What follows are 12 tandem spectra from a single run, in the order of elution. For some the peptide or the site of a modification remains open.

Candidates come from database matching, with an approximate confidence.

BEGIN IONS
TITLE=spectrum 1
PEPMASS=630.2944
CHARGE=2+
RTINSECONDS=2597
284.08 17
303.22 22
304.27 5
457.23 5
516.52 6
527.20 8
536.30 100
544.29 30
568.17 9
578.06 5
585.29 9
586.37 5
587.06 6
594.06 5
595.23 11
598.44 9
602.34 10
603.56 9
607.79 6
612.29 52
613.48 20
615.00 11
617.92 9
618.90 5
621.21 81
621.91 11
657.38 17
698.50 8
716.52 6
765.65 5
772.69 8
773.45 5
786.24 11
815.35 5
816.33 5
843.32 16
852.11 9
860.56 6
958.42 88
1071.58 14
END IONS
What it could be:
#1 STIN[Deamidated]GEISYM[Oxidation]K | 99%
Modified residues: deamidation on N4 and oxidation on M10 | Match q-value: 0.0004 | Measured neutral mass: 1258.574 Da
Peaks accounted for:
b3-H2O 284.08
y4-NH3 or y9-H2O^2 527.20
y9^2 536.30
y4 544.29
b6-H2O 585.29
y10^2 587.06
p-H2O^2 621.21
y5 657.38
b7 716.52
y7 843.32
y8 958.42
y9 1071.58

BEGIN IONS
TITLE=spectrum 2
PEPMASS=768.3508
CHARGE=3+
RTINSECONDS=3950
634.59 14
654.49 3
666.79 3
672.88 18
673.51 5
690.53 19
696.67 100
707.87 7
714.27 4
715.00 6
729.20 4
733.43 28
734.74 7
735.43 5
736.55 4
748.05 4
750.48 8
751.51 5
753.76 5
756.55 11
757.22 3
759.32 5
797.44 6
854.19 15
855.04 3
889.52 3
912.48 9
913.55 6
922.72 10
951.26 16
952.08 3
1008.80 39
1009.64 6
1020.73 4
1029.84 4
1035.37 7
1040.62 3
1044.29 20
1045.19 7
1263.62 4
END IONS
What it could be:
#1 TDAN[Deamidated]GHYEFGGLKDGETYTVK | 75%
Measured neutral mass: 2302.031 Da
Peaks accounted for:
y12^2 or y17^3 634.59
y18^3 672.88
y19-H2O^3 690.53
b13^2 or y19^3 696.67
y13^2 707.87
b14^2 753.76
y7 797.44
y15^2 854.19
y8 912.48
y8 isotope 913.55
y16^2 922.72
y17^2 951.26
y18^2 1008.80
y9 1040.62
y19^2 1044.29
b12 1263.62

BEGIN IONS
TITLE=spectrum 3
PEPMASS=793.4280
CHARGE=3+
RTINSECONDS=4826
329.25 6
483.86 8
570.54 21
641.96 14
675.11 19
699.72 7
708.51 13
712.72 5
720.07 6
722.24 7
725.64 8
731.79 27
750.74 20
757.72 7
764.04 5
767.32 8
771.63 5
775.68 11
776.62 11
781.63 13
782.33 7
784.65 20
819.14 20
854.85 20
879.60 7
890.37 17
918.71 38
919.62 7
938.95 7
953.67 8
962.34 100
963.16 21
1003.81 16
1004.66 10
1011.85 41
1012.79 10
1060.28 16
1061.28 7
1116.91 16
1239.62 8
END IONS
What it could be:
#1 ADGLVSGAAHSTGDTVRPALQ[Deamidated]IIK | 90%
Modified residues: deamidation on Q21 | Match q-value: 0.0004 | Measured neutral mass: 2377.262 Da
Peaks accounted for:
a4 329.25
b11^2 483.86
y10^2 570.54
y19^3 641.96
y20^3 675.11
y21^3 712.72
y22^3 731.79
y14^2 750.74
y15^2 819.14
y16^2 854.85
b10 879.60
y17^2 890.37
y18^2 918.71
b20^2 938.95
y19^2 962.34
b21^2 1003.81
y20^2 1011.85
b22^2 1060.28
b23^2 1116.91
b14 1239.62

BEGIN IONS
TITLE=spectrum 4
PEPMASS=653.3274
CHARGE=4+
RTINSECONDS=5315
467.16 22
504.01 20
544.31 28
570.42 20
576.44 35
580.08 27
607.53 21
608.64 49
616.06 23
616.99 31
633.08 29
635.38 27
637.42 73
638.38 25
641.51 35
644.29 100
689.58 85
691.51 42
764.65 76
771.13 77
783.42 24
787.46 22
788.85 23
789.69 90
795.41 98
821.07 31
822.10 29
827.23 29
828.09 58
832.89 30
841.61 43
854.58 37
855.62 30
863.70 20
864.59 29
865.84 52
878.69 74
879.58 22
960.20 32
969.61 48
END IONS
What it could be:
#1 RGTTLEEIHNM[Oxidation]TQIDYFFLHK via the M+1 peak | 98%
Modified residues: oxidation on M11 | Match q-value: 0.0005 | Measured neutral mass: 2609.280 Da (M+1 peak)
Peaks accounted for:
y4 544.31
b10^2 576.44
y14^3 608.64
b17^3 689.58
y5 691.51
b13^2 764.65
b7 787.46
b14^2 821.07
y6 854.58
b15^2 878.69
b16^2 960.20
y7 969.61

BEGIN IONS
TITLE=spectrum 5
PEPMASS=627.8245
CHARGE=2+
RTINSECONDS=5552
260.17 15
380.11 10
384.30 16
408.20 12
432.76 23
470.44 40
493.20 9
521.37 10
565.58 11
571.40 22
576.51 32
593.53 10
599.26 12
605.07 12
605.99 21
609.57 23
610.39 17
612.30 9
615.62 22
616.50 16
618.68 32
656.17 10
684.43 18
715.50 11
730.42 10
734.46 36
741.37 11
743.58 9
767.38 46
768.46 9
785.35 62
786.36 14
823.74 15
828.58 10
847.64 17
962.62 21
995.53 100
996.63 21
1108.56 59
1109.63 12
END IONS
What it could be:
#1 M[Oxidation]YD[Dehydrated]LYTPLIK | 35%
#2 M[Oxidation]YD[Dehydrated]IYTPLIK | 35%
Mass alone cannot separate the I and L versions.
Measured neutral mass: 1253.634 Da
Peaks accounted for (top candidate):
y2 260.17
a3 380.11
b3 408.20
y4 470.44
a4 493.20
b4 521.37
y5 571.40
p-H2O^2 618.68
b5 684.43
y6 734.46
b6-H2O 767.38
b6-H2O isotope 768.46
b6 785.35
b6 isotope 786.36
y7 847.64
b8 995.53
b8 isotope 996.63
b9 1108.56
b9 isotope 1109.63

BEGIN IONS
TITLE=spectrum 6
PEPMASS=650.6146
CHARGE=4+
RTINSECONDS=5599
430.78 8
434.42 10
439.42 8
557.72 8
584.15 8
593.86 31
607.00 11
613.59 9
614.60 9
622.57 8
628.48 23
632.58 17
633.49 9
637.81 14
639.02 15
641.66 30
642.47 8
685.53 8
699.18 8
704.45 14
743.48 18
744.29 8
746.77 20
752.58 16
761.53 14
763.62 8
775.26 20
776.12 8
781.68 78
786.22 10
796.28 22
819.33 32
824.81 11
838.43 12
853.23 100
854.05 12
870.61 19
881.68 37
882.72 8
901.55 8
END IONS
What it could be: no reliable match
Measured neutral mass: 2598.429 Da

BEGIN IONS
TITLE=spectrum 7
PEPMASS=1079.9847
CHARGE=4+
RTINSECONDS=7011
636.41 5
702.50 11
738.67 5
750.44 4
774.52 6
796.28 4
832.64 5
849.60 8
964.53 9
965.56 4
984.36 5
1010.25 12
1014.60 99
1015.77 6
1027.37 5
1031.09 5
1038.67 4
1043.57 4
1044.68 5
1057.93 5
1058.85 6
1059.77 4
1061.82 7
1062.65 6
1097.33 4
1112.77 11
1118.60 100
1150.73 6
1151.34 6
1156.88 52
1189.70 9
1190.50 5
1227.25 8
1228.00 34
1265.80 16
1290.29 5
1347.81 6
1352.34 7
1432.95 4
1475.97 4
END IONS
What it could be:
#1 FDPYLNVDPGTM[Oxidation]SPYQHGEVFVTDDGAETDLDLGHYER via the M+1 peak | 85%
Modified residues: oxidation on M12 | Measured neutral mass: 4315.910 Da (M+1 peak)
Peaks accounted for:
b5 636.41
b6 750.44
y6 774.52
b7 849.60
b8 964.53
b8 isotope 965.56
b9-H2O 1043.57
b10 1118.60
y31^3 1156.88
y32^3 1189.70
y33^3 1228.00
y11 1347.81

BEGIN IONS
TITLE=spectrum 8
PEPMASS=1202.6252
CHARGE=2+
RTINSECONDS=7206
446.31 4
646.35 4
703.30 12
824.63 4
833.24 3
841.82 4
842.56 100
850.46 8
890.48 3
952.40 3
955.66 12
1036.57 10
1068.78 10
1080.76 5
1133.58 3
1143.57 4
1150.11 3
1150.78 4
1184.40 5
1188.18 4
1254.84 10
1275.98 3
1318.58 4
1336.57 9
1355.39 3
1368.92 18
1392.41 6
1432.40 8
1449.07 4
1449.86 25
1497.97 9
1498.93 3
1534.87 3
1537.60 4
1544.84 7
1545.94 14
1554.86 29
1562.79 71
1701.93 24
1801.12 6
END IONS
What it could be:
#1 [Carbamidomethyl]-IGM[Oxidation]TQVFGENGELIPVTVVEAK | 65%
Measured neutral mass: 2403.236 Da
Peaks accounted for:
y4 446.31
y6 646.35
b6 703.30
y8-H2O 824.63
y8 842.56
b7 850.46
b8-NH3 890.48
y9 955.66
b9 1036.57
y10 1068.78
b10-NH3 1133.58
b10 1150.78
y12 1254.84
b12-H2O 1318.58
b12 1336.57
y13 1368.92
b13 1449.86
y14 1497.97
y14 isotope 1498.93
a14 1534.87
b14-H2O 1544.84
b14-NH3 1545.94
y15 1554.86
b14 1562.79
y16 1701.93
y17 1801.12

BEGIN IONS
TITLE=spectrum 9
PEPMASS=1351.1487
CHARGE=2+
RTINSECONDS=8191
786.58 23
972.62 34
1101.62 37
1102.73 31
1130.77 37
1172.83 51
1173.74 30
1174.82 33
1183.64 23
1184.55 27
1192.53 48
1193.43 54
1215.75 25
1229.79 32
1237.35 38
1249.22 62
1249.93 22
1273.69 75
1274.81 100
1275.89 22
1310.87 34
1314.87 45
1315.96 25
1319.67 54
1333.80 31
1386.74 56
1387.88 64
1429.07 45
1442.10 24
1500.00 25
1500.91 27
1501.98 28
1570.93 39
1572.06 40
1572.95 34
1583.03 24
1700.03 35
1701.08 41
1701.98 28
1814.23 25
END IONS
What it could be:
#1 VEISDESQIEALLTAEKYSEM[Oxidation]IGE via the M+1 peak | 40%
#2 VEISDESQLEALLTAEKYSEM[Oxidation]IGE via the M+1 peak | 40%
Mass alone cannot separate the I and L versions.
Measured neutral mass: 2700.283 Da (M+1 peak)
Peaks accounted for (top candidate):
y8 972.62
y9 1101.62
y9 isotope 1102.73
b10 1130.77
y10 1172.83
b11-H2O 1183.64
b11-NH3 1184.55
b21^2 1192.53
y11 1273.69
b12 1314.87
b12 isotope 1315.96
y12 1386.74
y13 1500.00
a14 1500.91
y14 1570.93
y14 isotope 1572.06
b15-NH3 1583.03
y15 1700.03

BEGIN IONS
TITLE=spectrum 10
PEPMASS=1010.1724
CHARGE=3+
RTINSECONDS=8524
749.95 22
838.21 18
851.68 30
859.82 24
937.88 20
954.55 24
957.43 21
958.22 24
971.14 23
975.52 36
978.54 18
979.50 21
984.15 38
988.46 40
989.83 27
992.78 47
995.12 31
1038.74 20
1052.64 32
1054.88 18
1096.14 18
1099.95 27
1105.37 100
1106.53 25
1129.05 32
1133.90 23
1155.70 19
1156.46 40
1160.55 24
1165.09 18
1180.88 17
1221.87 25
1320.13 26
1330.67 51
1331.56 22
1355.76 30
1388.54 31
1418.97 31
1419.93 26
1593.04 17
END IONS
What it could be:
#1 RPDYIGAFWN[Deamidated]VVNWEKVDELYNATK | 40%
#2 RPDYIGAFWNVVNWEKVDELYNATK via the M+1 peak | 25%
#3 RPDYIGAFWNVVN[Deamidated]WEKVDELYNATK | 15%
Measured neutral mass: 3027.495 Da
Peaks accounted for (top candidate):
b14-H2O^2 851.68
b17^2 1038.74
y9 1052.64
b18^2 1096.14
y18^2 1129.05
b19^2 1160.55
y10 1180.88
b10 1221.87
y22^2 1330.67
b22^2 1355.76
y23^2 1388.54

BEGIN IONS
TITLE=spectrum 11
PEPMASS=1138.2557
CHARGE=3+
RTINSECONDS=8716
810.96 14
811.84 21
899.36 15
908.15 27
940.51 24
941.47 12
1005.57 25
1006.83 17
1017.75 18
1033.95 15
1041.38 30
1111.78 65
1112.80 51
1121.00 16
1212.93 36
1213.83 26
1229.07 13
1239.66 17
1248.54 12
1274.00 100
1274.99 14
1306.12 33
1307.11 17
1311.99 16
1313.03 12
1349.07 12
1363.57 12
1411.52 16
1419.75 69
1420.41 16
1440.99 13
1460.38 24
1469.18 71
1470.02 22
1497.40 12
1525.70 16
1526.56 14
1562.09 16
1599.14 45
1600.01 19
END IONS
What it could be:
#1 EYAIVNLDQLNKFEDGTEVTPALLVESGVVK with a sodium ion in place of a proton (+21.982 Da) (unlocalised) | 40%
Measured neutral mass: 3411.745 Da
Peaks accounted for:
b15^2 908.15
y19^2 1006.83
y29^3 1041.38
y11 1111.78
y11 isotope 1112.80
y12 1212.93
y12 isotope 1213.83
y23^2 1248.54
b11 1274.00
b11 isotope 1274.99
y24^2 1306.12
y13 1311.99
y13 isotope 1313.03
b24^2 1349.07
y14 1440.99
y27^2 1469.18
b27-H2O^2 1497.40
y28^2 1525.70
y16 1599.14
y16 isotope 1600.01

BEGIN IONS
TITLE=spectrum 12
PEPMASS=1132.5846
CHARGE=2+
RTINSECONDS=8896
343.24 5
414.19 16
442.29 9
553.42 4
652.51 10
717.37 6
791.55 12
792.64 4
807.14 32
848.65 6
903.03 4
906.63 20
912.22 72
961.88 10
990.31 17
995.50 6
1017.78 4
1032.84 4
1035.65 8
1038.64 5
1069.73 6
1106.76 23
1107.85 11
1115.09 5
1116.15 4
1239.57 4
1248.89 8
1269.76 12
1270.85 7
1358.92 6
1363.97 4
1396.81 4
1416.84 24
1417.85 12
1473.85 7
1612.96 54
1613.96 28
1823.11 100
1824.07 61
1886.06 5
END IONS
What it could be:
#1 VWGVPLPVFYAEN[Deamidated]GEIIMTK | 98%
Modified residues: deamidation on N13 | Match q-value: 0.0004 | Measured neutral mass: 2263.155 Da
Peaks accounted for:
b3 343.24
b4 442.29
b6 652.51
y7 791.55
y7 isotope 792.64
y14^2 807.14
b8 848.65
y16-H2O^2 903.03
y8 906.63
y16^2 912.22
y17^2 961.88
y18^2 990.31
y9-H2O 1017.78
y9 1035.65
y10 1106.76
y10 isotope 1107.85
y11 1269.76
y11 isotope 1270.85
b12 1358.92
y12 1416.84
y12 isotope 1417.85
b13 1473.85
y14 1612.96
y14 isotope 1613.96
y16 1823.11
y16 isotope 1824.07
b17 1886.06

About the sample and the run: The sample comes from Staphylococcus aureus subsp. aureus str. Newman. Recorded for this sample: strain: Newman; material: cells; medium: chemically defined medium without methionine; treatment: methionine addition after methionine deprivation; dose: 10 mM methionine; time: 60 min after methionine addition; method: Orbitrap Elite, label-free. Protease used: trypsin. Fragmentation: CID. The fragment scans are low resolution (about ±0.5 m/z).